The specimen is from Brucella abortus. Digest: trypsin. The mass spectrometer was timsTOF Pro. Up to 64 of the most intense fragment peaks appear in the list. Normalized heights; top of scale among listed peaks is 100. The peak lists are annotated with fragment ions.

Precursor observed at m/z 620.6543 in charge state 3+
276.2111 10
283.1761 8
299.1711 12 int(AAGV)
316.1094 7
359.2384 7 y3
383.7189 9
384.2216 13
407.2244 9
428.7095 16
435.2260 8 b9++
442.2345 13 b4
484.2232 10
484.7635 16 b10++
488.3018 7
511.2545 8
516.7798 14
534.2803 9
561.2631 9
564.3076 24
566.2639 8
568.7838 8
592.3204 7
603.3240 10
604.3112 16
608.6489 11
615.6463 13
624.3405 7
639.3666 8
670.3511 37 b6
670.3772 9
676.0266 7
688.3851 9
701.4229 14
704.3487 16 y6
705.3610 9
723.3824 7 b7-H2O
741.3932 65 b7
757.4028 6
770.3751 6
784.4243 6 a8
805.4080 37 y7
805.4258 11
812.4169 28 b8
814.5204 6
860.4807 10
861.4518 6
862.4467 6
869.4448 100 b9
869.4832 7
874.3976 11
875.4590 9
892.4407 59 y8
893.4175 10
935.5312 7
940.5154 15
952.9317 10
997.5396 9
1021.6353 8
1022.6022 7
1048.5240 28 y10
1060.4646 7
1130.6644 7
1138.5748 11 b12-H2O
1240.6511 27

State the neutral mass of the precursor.
1858.941 Da [(m/z − 1.00728) × 3].

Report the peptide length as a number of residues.
18 residues in total.

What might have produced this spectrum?
VRADLDAAGVSTTDEAIR 99%

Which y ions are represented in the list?
y3, y6, y7, y8 and y10.

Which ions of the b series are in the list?
b4, b6, b7, b8, b9 and b10.